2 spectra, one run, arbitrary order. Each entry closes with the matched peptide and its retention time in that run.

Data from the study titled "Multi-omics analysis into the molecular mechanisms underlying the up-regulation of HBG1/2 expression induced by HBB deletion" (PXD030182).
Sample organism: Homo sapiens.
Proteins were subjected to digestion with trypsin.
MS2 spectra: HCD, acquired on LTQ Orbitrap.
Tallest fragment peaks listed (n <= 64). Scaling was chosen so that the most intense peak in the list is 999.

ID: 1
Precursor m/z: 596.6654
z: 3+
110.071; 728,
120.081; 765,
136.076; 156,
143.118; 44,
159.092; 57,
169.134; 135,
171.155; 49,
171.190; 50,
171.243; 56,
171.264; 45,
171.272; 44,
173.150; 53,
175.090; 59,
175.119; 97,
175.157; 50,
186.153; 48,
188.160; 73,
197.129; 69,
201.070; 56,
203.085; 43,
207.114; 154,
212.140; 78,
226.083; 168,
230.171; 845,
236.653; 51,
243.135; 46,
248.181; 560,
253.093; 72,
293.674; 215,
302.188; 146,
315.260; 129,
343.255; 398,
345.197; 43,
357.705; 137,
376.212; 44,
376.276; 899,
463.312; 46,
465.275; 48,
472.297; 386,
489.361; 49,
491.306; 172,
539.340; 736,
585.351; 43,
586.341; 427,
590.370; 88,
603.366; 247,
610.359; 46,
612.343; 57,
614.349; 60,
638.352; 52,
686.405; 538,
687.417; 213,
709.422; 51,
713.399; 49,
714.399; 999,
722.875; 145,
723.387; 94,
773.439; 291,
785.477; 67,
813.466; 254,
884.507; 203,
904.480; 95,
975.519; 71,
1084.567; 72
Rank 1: [TMT6plex]-IENQVAMSFYK[TMT6plex]
Confidence: 99%
Assignments:
376.276,y1
539.340,y2
686.405,y3
773.439,y4
904.480,y5
975.519,y6
343.255,b1
472.297,b2
586.341,b3
714.399,b4
813.466,b5
884.507,b6
1084.567,b8-H2O
315.260,a1
785.477,a5
175.090,internal-AM-CO
203.085,internal-AM
120.081,immonium F
136.076,immonium Y
230.171,intact tag
Retention time: 93.8 min

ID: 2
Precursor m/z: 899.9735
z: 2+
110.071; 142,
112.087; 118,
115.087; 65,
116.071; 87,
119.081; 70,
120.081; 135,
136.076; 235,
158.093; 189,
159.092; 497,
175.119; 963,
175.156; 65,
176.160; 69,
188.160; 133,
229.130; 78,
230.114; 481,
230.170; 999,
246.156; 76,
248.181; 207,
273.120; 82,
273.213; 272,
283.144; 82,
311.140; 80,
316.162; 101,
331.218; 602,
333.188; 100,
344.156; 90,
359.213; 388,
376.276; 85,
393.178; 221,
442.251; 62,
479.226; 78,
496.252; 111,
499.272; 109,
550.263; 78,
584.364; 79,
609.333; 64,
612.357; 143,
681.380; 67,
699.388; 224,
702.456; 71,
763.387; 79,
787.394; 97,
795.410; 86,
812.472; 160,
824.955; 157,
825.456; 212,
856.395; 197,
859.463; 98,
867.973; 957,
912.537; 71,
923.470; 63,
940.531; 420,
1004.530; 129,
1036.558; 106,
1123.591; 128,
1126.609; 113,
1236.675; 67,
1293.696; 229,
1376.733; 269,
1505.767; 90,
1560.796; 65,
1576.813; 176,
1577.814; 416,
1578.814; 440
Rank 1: [TMT6plex]-EM[Oxidation]GLSLQWLYSAR
Confidence: 99%
Assignments:
175.119,y1
246.156,y2
333.188,y3
496.252,y4
609.333,y5
795.410,y6
923.470,y7
1036.558,y8
1123.591,y9
1236.675,y10
1293.696,y11
359.213,b1
763.387,b5
1004.530,b7
158.093,y1-NH3
229.130,y2-NH3
316.162,y3-NH3
479.226,y4-NH3
1376.733,y12-CH4SO
442.251,b2-CH4SO
499.272,b3-CH4SO
612.357,b4-CH4SO
699.388,b5-CH4SO
812.472,b6-CH4SO
940.531,b7-CH4SO
1126.609,b8-CH4SO
331.218,a1
867.973,parent-CH4SO++
550.263,internal-WLYS
112.087,immonium R-NH3
136.076,immonium Y
159.092,immonium W
230.170,intact tag
Retention time: 107.6 min